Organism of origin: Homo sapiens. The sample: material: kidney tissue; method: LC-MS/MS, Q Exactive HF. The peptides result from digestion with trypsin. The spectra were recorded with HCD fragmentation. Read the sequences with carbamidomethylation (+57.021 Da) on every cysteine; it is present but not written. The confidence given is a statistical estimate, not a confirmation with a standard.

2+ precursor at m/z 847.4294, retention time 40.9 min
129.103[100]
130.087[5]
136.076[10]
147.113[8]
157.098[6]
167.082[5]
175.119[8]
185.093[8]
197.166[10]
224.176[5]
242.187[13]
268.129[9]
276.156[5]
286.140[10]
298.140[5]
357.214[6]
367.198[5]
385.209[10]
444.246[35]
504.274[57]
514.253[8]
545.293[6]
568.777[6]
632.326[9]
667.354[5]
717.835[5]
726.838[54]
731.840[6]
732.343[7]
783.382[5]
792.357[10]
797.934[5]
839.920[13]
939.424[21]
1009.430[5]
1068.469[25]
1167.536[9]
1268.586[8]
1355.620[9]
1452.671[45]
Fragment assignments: [(147.113, "y1 +K"), (276.156, "y2 +E"), (444.246, "y4 +PA"), (545.293, "y5 +T"), (632.326, "y6 +S"), (792.357, "y7 +C"), (939.424, "y8 +F"), (1068.469, "y9 +E"), (1167.536, "y10 +V"), (1268.586, "y11 +T"), (1355.620, "y12 +S"), (1452.671, "y13 +P"), (726.838, "y13++"), (783.382, "y14++ +I"), (242.187, "b2 +KI"), (129.103, "y1-H2O"), (130.087, "y1-NH3"), (717.835, "y13-H2O++"), (224.176, "b2-H2O"), (157.098, "int. PS-CO"), (167.082, "int. PS-H2O"), (185.093, "int. PS"), (268.129, "int. PST-H2O"), (286.140, "int. PST"), (298.140, "int. PAE"), (385.209, "int. PSTV"), (514.253, "int. PSTVE")]
ID: KIPSTVEFCSTPAEK, 0.99
Matched intensity: 76%
Bond coverage: 13 of 14
Protein: Golgin-45 (BLZF1, Q9H2G9)
Location: 321-335
Species: Homo sapiens
Neutral mass: 1692.844 Da